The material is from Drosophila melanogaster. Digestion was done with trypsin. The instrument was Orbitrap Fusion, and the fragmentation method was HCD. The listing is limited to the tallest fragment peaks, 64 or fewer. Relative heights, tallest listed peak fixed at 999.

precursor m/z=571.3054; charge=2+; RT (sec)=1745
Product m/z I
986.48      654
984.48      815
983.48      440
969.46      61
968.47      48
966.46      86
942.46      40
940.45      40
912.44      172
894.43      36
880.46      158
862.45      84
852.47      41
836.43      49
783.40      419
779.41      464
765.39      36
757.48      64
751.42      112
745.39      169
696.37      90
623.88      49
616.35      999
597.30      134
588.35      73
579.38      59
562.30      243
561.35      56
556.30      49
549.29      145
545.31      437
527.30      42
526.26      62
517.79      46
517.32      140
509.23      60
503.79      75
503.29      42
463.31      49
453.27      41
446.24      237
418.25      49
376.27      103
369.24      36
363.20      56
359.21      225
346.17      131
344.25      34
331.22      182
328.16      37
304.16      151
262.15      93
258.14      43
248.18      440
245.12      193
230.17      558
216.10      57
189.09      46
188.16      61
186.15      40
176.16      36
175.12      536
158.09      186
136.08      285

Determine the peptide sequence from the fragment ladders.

Given a precursor m/z of 571.3054 and a charge of 2+, the neutral mass equals 1140.596 Da.

y series, reading in from the C-terminus, initial value water plus a proton (19.018):
y1 175.12: +156.10 = R
y2 262.15: +87.03 = S
y3 363.20: +101.05 = T
y4 526.26: +163.06 = Y
y5 597.30: +71.04 = A
y6 696.37: +99.07 = V
y7 783.40: +87.03 = S
Last y -> MH+ (whole peptide): 358.20 = E with the terminal +229.16

Here is the b series, read from the N-terminus and starting from a proton (1.007):
b1 359.21: +358.20 = E with the terminal +229.16
b2 446.24: +87.03 = S
b3 545.31: +99.07 = V
b4 616.35: +71.04 = A
b5 779.41: +163.06 = Y
b6 880.46: +101.05 = T
Final b -> MH+ less water: 243.13 = a mass that would fit R + S

Calculated mass 1140.598 Da; matched peptide (+229.16)-ESVAYTSR.

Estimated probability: 0.99
Matched peaks: 136.08 -> imm. Y | 158.09 -> y1-NH3 | 175.12 -> y1 | 189.09 -> internal-TS | 230.17 -> intact tag | 245.12 -> y2-NH3 | 258.14 -> internal-SVA | 262.15 -> y2 | 331.22 -> a1 | 346.17 -> y3-NH3 | 359.21 -> b1 | 363.20 -> y3 | 418.25 -> a2 | 446.24 -> b2 | 509.23 -> y4-NH3 | 517.32 -> a3 | 526.26 -> y4 | 527.30 -> b3-H2O | 545.31 -> b3 | 562.30 -> p-H2O(2+) | 588.35 -> a4 | 597.30 -> y5 | 616.35 -> b4 | 696.37 -> y6 | 751.42 -> a5 | 765.39 -> y7-H2O | 779.41 -> b5 | 783.40 -> y7 | 852.47 -> a6 | 862.45 -> b6-H2O | 880.46 -> b6